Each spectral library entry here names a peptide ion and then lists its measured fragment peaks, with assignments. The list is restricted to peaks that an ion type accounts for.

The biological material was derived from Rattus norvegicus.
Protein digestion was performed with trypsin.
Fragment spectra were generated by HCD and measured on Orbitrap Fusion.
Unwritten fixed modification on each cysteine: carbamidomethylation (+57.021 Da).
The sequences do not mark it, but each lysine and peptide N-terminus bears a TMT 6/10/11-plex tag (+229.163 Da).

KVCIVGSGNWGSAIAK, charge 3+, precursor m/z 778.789
159.091 [37.5] immonium W, 230.170 [100.0] cleaved tag, 294.217 [6.8] b1^2, 343.752 [6.7] b2^2, 376.276 [47.2] y1, 423.767 [87.5] b3^2, 447.312 [64.2] y2, 480.309 [28.8] b4^2, 529.843 [22.2] b5^2, 558.354 [16.0] b6^2
559.432 [8.8] a1, 560.396 [23.6] y3, 587.428 [19.8] b1, 592.865 [4.5] b7-H2O^2, 601.870 [12.3] b7^2, 621.376 [5.1] b8-H2O^2, 630.381 [12.3] b8^2, 631.433 [14.6] y4, 686.497 [9.9] b2, 687.402 [23.0] b9^2
718.465 [11.9] y5, 775.487 [28.2] y6, 818.531 [9.3] a3, 846.526 [15.4] b3, 931.614 [15.4] a4, 959.610 [13.0] b4, 961.568 [5.2] y7, 1058.677 [8.7] b5, 1115.698 [4.9] b6, 1373.794 [8.3] b9
Assignment confidence: 99%

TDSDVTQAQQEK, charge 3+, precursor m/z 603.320
212.103 [3.3] internal TQ-H2O, 230.113 [5.2] internal TQ, 230.170 [43.8] cleaved tag, 308.187 [3.3] y3-H2O^2, 331.218 [3.8] b1, 372.216 [3.9] y4-H2O^2, 376.276 [30.8] y1, 446.245 [13.3] b2, 487.308 [6.5] y2-H2O, 505.319 [20.8] y2
515.265 [2.9] b3-H2O, 533.277 [5.4] b3, 616.351 [8.3] y3-NH3, 630.293 [3.7] b4-H2O, 633.377 [15.2] y3, 648.304 [100.0] b4, 719.378 [3.8] a5, 744.410 [7.5] y4-NH3, 747.372 [23.0] b5, 761.435 [5.0] y4
830.409 [13.7] b6-H2O, 832.473 [5.1] y5, 848.420 [6.9] b6, 976.478 [3.8] b7
Assignment confidence: 99%

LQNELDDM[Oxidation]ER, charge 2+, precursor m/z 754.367
158.092 [15.7] y1-NH3, 175.119 [61.9] y1, 230.170 [100.0] cleaved tag, 286.151 [15.6] y2-H2O, 287.135 [7.2] y2-NH3, 304.162 [19.7] y2, 315.260 [32.1] a1, 343.255 [38.5] b1, 372.152 [4.6] internal QNE, 387.199 [69.2] y3-CH4SO
443.318 [5.7] a2, 471.313 [27.4] b2, 502.226 [36.7] y4-CH4SO, 557.362 [8.4] a3, 585.357 [20.0] b3, 686.404 [13.8] a4, 714.399 [27.7] b4, 730.336 [8.9] y6-CH4SO, 827.484 [6.4] b5, 942.510 [11.3] b6
1057.536 [11.8] b7
Assignment confidence: 99%